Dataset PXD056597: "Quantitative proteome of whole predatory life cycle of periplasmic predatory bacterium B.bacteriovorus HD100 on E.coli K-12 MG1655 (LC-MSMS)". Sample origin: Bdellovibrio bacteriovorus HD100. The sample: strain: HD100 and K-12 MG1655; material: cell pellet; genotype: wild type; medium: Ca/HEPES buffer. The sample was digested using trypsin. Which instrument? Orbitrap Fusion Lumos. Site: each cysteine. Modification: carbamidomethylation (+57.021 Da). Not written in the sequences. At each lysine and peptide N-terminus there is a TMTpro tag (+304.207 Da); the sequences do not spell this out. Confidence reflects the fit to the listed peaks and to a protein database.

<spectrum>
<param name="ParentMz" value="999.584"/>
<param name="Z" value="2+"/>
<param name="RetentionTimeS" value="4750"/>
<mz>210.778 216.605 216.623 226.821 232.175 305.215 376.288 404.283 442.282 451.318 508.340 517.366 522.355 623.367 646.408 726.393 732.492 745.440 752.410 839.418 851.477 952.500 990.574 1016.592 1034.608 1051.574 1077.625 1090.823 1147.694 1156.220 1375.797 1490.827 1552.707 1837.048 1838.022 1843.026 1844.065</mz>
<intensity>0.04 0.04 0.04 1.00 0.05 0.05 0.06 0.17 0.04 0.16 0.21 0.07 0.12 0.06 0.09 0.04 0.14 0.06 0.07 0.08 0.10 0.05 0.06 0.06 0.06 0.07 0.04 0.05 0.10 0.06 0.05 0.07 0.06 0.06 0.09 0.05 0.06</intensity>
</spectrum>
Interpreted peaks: whole tag 305.215 | a1 376.288 | b1 404.283 | y1 451.318 | y2 508.340 | b2 517.366 | y3 623.367 | b3 646.408 | y4 752.410 | y5 851.477 | prec-H2O^2+ 990.574 | b7-H2O 1016.592 | b7 1034.608 | b8 1147.694 | b10 1375.797 | b11 1490.827
Proposed peptide: VLESTSLIVEDGK (prob. 99%)
Calculated monoisotopic mass: 1997.1542 Da
Bonds covered: 9 of 12
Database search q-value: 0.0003
Organism: Bdellovibrio bacteriovorus
Measured neutral mass: 1997.153 Da